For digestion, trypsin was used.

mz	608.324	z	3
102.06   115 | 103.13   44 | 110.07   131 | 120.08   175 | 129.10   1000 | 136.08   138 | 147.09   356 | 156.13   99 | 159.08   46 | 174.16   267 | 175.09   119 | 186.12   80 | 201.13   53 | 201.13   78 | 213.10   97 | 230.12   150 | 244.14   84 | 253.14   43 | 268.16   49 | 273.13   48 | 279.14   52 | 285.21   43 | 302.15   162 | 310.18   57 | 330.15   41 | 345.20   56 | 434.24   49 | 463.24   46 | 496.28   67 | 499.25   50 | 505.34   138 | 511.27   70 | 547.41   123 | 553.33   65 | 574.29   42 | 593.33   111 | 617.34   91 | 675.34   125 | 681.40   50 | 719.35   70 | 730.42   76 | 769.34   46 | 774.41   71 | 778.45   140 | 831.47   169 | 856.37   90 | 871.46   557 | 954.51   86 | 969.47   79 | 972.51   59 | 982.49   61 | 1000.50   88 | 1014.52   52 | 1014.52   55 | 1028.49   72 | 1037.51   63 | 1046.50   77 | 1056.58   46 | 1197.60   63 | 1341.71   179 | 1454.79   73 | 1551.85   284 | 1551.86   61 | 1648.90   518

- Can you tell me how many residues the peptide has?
  Length: 17 residues.

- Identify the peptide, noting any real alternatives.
  SSPPIGLDGKPVTTYYK
ID confidence: 0.99

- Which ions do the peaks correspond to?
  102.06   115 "?" | 103.13   44 "?" | 110.07   131 "?" | 120.08   175 "?" | 129.10   1000 "?" | 136.08   138 "imm Y" | 147.09   356 "?" | 156.13   99 "?" | 159.08   46 "?" | 174.16   267 "?" | 175.09   119 "?" | 186.12   80 "?" | 201.13   53 "?" | 201.13   78 "?" | 213.10   97 "?" | 230.12   150 "?" | 244.14   84 "?" | 253.14   43 "?" | 268.16   49 "?" | 273.13   48 "?" | 279.14   52 "y4-NH3^2" | 285.21   43 "?" | 302.15   162 "?" | 310.18   57 "y2" | 330.15   41 "?" | 345.20   56 "?" | 434.24   49 "?" | 463.24   46 "?" | 496.28   67 "PIGLD internal" | 499.25   50 "?" | 505.34   138 "?" | 511.27   70 "?" | 547.41   123 "?" | 553.33   65 "?" | 574.29   42 "y4" | 593.33   111 "PPIGLD internal" | 617.34   91 "?" | 675.34   125 "y5" | 681.40   50 "?" | 719.35   70 "?" | 730.42   76 "?" | 769.34   46 "?" | 774.41   71 "y6" | 778.45   140 "?" | 831.47   169 "?" | 856.37   90 "?" | 871.46   557 "y7" | 954.51   86 "?" | 969.47   79 "?" | 972.51   59 "?" | 982.49   61 "?" | 1000.50   88 "?" | 1014.52   52 "?" | 1014.52   55 "?" | 1028.49   72 "?" | 1037.51   63 "?" | 1046.50   77 "?" | 1056.58   46 "y9" | 1197.60   63 "?" | 1341.71   179 "y12" | 1454.79   73 "y13" | 1551.85   284 "y14" | 1551.86   61 "?" | 1648.90   518 "y15"

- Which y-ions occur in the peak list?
  y2, y4, y5, y6, y7, y9, y12, y13, y14 and y15.

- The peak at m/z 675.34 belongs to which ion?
  m/z 675.34 = y5; the last 5 residues (TTYYK), charge 1+.

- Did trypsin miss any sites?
  No missed sites.